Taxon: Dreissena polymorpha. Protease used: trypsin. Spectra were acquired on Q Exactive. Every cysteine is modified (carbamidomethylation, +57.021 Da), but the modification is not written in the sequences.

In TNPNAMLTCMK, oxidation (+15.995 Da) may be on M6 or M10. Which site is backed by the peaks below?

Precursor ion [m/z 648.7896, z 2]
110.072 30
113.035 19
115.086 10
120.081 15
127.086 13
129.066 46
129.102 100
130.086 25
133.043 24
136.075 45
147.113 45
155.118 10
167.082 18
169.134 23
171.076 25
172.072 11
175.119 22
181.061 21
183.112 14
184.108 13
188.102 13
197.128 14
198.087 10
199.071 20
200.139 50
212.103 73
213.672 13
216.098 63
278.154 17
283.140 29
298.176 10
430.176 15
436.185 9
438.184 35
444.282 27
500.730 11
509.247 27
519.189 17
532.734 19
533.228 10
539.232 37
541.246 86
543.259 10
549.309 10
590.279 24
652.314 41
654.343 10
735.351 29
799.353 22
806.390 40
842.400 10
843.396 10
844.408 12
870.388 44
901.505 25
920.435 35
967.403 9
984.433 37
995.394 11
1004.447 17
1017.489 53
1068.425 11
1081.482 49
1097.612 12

M6, not M10, is consistent with y3 at 438.184, y4 at 539.232 and y5 at 652.314. The residue carrying it is M6: TNPNAM[Oxidation]LTCMK.

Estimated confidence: 0.99
Peak assignments:
129.102	y1-18
130.086	y1-17
133.043	Imm-C(cam)
147.113	y1
188.102	a2
198.087	b2-18
199.071	b2-17
216.098	b2
278.154	y2
283.140	int(PNA)
430.176	int(PNAM[Oxidation])
438.184	y3
509.247	y9-64^2+
532.734	y9-17^2+
539.232	y4
541.246	y9^2+
543.259	int(PNAM[Oxidation]L)
652.314	y5
735.351	y6-64
799.353	y6
806.390	y7-64
870.388	y7
920.435	y8-64
967.403	y8-17
984.433	y8
1017.489	y9-64
1081.482	y9